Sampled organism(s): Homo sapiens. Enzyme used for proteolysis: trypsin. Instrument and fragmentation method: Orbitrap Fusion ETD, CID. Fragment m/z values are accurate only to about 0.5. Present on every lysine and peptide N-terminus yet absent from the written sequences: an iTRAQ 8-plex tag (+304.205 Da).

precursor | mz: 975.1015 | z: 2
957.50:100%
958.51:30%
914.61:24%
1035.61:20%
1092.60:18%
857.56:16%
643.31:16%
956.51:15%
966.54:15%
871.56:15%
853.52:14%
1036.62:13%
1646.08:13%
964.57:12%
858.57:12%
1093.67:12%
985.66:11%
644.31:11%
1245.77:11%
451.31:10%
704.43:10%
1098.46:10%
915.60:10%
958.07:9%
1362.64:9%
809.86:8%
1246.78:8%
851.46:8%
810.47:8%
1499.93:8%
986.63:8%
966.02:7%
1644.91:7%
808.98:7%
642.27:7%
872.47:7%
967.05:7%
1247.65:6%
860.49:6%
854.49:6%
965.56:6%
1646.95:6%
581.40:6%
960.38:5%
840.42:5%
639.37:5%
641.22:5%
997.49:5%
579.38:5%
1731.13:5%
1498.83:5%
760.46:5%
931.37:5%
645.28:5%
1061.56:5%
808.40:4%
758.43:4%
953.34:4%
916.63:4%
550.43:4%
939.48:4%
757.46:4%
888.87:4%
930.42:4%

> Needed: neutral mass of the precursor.
1948.188 Da; that is (m/z − 1.00728) times 2.

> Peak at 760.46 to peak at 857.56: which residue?
Spacing 97.10 -> proline (P), residue mass 97.05.

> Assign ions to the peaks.
* 451.31 = y1
* 550.43 = y2
* 704.43 = b4
* 760.46 = y4
* 851.46 = b5
* 857.56 = y5
* 914.61 = y6
* 915.60 = y6 isotope
* 964.57 = b6
* 965.56 = b6 isotope
* 966.02 = parent-H2O(2+)
* 985.66 = y7
* 986.63 = y7 isotope
* 1035.61 = b7
* 1036.62 = b7 isotope
* 1092.60 = b8
* 1093.67 = b8 isotope
* 1245.77 = y9
* 1246.78 = y9 isotope
* 1499.93 = y12-NH3

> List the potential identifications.
1) QGTIFLAGPPLVK, 99%

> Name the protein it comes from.
Methylcrotonoyl-CoA carboxylase beta chain, mitochondrial (MCCC2, Q9HCC0), residues 236 to 248.